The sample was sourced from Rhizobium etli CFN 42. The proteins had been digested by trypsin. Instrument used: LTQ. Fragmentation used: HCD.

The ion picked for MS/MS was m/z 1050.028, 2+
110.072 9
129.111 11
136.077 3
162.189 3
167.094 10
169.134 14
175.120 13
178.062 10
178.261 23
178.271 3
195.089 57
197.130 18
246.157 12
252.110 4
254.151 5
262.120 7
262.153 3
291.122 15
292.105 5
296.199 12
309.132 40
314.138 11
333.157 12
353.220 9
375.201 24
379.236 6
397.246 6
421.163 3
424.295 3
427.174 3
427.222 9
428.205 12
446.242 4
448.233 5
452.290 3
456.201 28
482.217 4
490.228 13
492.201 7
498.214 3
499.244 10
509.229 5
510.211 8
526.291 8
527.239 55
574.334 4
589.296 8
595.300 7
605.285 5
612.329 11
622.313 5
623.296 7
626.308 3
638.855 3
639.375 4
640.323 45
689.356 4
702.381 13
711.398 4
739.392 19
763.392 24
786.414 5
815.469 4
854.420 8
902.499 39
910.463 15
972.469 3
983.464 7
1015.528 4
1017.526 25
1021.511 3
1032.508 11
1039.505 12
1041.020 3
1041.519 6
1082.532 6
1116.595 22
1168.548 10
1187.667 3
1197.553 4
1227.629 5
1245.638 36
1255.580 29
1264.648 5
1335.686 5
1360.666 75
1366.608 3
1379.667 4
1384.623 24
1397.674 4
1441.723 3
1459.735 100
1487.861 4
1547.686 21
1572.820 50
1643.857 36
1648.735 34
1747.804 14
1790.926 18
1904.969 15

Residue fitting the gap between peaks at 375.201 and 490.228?
Observed 115.027, residue mass 115.027, matched to aspartate (D).

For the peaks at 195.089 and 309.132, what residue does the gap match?
The separation is 114.043, consistent with asparagine (N) at residue mass 114.043.

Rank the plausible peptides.
GHNFAIVDEVDSILVDEAR - 99%

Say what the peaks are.
ion	m/z
Imm-H	110.072
a2	167.094
y1	175.120
b2	195.089
y2	246.157
internal HN	252.110
internal NF	262.120
b3-18	291.122
b3-17	292.105
b3	309.132
internal NFA	333.157
y3	375.201
a4	428.205
internal NFAI	446.242
b4	456.201
y4	490.228
a5	499.244
b5-18	509.229
b5-17	510.211
b5	527.239
y5	589.296
a6	612.329
b6-18	622.313
b6-17	623.296
b6	640.323
y6	702.381
a7	711.398
b7	739.392
y7	815.469
b8	854.420
y8	902.499
b9	983.464
y9	1017.526
y18^2+	1021.511
parent-18^2+	1041.020
parent-17^2+	1041.519
b10	1082.532
y10	1116.595
b11	1197.553
y11-18	1227.629
y11	1245.638
y12	1360.666
b13-18	1379.667
b13	1397.674
y13-18	1441.723
y13	1459.735
y14	1572.820
y15	1643.857
y16	1790.926
y17	1904.969
Probable second peptide in the scan: GVPVVTYESEEFPAFWSR (2+, m/z 1050.51): b3 254.151, y2 262.153, b4 353.220, y3 448.233, b5 452.290, y4 595.300, y6 763.392, y7 910.463, y8 1039.505, y9 1168.548, y10 1255.580, y11 1384.623, y12 1547.686, y13 1648.735, y14 1747.804